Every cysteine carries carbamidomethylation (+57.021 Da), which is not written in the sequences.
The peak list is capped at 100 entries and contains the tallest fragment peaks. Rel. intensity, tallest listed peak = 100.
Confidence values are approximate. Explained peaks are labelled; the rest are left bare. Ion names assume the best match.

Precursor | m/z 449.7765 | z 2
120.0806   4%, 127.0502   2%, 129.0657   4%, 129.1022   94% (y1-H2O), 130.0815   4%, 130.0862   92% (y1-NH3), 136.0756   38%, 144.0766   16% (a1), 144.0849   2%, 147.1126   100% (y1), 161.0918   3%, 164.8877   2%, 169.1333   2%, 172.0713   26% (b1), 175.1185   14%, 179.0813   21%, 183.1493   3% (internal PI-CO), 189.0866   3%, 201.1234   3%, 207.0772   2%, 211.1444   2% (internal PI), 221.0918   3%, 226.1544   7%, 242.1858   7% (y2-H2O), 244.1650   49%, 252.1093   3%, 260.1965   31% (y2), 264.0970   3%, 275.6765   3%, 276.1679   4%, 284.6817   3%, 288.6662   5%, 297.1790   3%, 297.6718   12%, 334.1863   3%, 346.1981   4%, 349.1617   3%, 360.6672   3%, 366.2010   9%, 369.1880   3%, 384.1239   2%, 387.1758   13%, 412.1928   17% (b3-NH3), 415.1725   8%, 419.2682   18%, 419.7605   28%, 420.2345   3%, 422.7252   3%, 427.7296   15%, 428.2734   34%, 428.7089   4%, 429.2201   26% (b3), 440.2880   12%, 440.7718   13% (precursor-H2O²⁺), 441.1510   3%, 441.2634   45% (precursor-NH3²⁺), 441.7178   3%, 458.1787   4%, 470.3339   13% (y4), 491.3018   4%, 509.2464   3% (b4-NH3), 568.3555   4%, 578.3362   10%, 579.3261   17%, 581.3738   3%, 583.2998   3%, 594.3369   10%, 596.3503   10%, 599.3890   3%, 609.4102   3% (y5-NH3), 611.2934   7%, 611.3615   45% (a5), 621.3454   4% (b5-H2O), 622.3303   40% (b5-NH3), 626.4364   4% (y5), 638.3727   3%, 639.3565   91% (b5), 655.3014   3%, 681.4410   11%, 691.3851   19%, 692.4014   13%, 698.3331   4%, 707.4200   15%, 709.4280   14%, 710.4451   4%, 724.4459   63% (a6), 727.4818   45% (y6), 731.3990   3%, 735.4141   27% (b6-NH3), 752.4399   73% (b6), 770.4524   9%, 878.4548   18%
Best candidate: [Carbamyl]-QTRPILK, 80%

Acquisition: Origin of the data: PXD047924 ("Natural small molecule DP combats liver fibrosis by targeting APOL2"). Origin (species): Homo sapiens. Sample details: strain: LX-2; material: hepatic stellate cells (live-cell labeling); comparison: 10 µM DP-PT probe versus no-probe control. The protease here was trypsin. Precursors were fragmented using HCD; instrument: Q Exactive.